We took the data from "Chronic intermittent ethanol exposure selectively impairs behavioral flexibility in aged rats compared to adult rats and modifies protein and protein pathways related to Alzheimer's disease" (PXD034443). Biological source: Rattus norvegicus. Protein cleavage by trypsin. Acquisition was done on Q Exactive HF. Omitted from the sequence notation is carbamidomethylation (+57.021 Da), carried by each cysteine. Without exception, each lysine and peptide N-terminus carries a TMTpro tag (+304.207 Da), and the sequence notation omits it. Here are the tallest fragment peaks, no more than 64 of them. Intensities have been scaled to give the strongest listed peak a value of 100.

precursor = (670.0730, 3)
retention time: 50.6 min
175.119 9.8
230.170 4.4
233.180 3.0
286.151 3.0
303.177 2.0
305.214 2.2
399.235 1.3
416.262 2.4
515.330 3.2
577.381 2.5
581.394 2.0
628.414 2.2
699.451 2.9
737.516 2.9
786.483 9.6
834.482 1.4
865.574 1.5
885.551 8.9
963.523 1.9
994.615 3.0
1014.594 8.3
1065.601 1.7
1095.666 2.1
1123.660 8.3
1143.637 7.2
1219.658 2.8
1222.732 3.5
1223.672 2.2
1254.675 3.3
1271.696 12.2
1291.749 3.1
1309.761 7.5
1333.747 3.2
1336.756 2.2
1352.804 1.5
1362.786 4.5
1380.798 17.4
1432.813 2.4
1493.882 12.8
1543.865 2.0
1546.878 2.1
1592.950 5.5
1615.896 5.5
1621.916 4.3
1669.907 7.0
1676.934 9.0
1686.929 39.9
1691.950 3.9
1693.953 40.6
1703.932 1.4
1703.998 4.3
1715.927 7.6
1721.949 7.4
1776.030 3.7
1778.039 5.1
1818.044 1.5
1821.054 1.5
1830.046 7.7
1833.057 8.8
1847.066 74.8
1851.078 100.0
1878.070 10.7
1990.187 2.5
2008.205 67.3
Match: KQEEVSAIVIQR
Certainty: almost certain
Formula: C76[13C]14H156N20[15N]4O26
Mass error: -0.1 ppm
Cleavages seen: 11 of 11
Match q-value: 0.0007
Source protein: Sodium channel protein type 2 subunit alpha (Scn2a, P04775)
Protein's organism: Rattus norvegicus
Assigned peaks: 175.119 y1, 286.151 y2-NH3, 303.177 y2, 305.214 cleaved tag, 399.235 y3-NH3, 416.262 y3, 515.330 y4, 628.414 y5, 699.451 y6, 737.516 b1, 786.483 y7, 865.574 b2, 885.551 y8, 994.615 b3, 1014.594 y9, 1095.666 a4, 1123.660 b4, 1143.637 y10, 1222.732 b5, 1254.675 y11-NH3, 1271.696 y11, 1291.749 b6-H2O, 1309.761 b6, 1352.804 a7, 1362.786 b7-H2O, 1380.798 b7, 1493.882 b8, 1592.950 b9, 2008.205 precursor